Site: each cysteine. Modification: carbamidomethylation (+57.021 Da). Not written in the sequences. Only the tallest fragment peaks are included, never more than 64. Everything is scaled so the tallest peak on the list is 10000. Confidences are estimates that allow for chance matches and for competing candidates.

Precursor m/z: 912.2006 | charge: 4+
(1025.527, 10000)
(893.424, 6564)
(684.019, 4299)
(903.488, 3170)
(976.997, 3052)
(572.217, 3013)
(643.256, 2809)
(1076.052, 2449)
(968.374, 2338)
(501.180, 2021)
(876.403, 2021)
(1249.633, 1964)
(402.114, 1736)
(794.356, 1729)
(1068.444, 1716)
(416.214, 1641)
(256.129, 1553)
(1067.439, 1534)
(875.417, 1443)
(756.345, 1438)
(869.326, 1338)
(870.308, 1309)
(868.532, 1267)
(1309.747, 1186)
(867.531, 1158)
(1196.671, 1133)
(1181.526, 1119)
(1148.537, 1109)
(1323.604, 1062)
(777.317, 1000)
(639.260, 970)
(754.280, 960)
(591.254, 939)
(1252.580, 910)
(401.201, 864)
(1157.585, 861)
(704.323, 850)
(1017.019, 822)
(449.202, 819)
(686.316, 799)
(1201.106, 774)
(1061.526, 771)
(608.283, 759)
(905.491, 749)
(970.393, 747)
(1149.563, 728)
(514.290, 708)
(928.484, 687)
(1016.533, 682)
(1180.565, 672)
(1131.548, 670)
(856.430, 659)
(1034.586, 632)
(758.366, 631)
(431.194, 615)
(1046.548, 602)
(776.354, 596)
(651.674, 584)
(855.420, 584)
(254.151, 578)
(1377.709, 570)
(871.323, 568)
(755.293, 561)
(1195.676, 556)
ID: QQHDVWVPASPSYTPPGAVIAGHDSDRTPIYAGR, probability 0.90
Monoisotopic mass: 3644.7760 Da | Precursor neutral mass: 3644.773 Da
Assigned peaks:
- y20++, 1025.527
- b7, 893.424
- y20+++, 684.019
- y19++, 976.997
- y21++, 1076.052
- b7-NH3, 876.403
- y24++, 1249.633
- b6, 794.356
- PAS internal, 256.129
- b7-H2O, 875.417
- b10, 1148.537
- b6-NH3, 777.317
- b5-NH3, 591.254
- y22++, 1157.585
- y20-NH3++, 1017.019
- PSYT internal, 449.202
- y23++, 1201.106
- b9, 1061.526
- b5, 608.283
- y18++, 928.484
- y20-H2O++, 1016.533
- y14++, 758.366
- y30+++, 1046.548
- b6-H2O, 776.354
- y19+++, 651.674

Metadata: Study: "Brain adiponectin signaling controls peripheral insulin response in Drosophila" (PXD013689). This one is from Drosophila melanogaster. Recorded for this sample: material: whole larvae lysate; extract: anti-Myc immunoprecipitation. Digestion of the proteins employed trypsin. The instrument was Q Exactive.